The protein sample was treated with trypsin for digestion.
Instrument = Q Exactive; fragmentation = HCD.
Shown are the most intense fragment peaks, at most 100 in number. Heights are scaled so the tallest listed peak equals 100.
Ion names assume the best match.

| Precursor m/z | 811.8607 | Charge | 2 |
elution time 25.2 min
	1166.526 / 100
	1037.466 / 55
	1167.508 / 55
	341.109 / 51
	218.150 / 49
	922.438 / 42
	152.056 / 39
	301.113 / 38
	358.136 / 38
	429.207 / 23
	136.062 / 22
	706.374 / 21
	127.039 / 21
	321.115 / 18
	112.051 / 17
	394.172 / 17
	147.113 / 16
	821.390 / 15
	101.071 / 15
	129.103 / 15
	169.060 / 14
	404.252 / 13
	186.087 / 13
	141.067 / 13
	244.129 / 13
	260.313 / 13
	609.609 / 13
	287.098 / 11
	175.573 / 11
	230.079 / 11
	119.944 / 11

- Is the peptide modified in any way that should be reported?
  None to report.

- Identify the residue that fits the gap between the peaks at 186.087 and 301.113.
  They sit 115.026 apart, and that matches aspartate (D) (residue mass 115.027).

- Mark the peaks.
  147.113 y1 +K
218.150 y2 +A
404.252 y4 +SV
706.374 y7 +SSQ
821.390 y8 +D
922.438 y9 +T
1037.466 y10 +D
1166.526 y11 +E
186.087 b2 +AN
301.113 b3 +D
358.136 b4 +G
129.103 y1-H2O
169.060 b2-NH3
341.109 b4-NH3
230.079 internal ND
287.098 internal NDG
101.071 imm(Q)

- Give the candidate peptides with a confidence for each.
  ANDGVEDTDSSQSVAK
Est. probability: 0.99

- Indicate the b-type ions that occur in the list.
  b2, b3 and b4.